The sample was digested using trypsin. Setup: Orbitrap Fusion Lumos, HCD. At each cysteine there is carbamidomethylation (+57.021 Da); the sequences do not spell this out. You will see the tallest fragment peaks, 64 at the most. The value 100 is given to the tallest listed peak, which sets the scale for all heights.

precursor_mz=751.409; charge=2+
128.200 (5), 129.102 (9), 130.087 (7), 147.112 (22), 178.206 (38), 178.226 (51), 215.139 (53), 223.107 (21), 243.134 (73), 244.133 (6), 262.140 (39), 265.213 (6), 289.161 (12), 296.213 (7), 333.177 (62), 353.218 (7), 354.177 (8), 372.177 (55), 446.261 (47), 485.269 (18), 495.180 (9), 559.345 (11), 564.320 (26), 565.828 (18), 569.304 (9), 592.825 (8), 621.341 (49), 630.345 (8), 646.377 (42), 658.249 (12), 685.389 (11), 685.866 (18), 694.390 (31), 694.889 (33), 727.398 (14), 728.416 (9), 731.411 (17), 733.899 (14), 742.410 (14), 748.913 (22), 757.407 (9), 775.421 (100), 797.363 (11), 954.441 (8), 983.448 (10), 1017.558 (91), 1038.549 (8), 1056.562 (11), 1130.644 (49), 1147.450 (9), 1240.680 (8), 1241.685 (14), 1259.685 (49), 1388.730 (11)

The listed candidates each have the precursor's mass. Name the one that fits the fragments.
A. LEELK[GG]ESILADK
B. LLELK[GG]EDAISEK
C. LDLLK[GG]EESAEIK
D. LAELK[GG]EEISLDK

A.

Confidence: 0.99
Peak identities:
y7: 775.42
y8: 1017.56
b2: 243.13
y3: 333.18
b3: 372.18
a2: 215.14
y10: 1259.69
y9: 1130.64
y10-H2O^2: 621.34
y4: 446.26
y6: 646.38
y2: 262.14
y1: 147.11
int(ELK[GG]): 485.27
y11-H2O^2: 685.87
y9^2: 565.83
precursor-H2O^2: 742.41
y10-H2O: 1241.69
b5: 727.40
y11: 1388.73
y5: 559.35
b8: 1056.56
y7-H2O: 757.41
y1-H2O: 129.10
b10: 1240.68
b8-H2O: 1038.55
y10^2: 630.35
y1-NH3: 130.09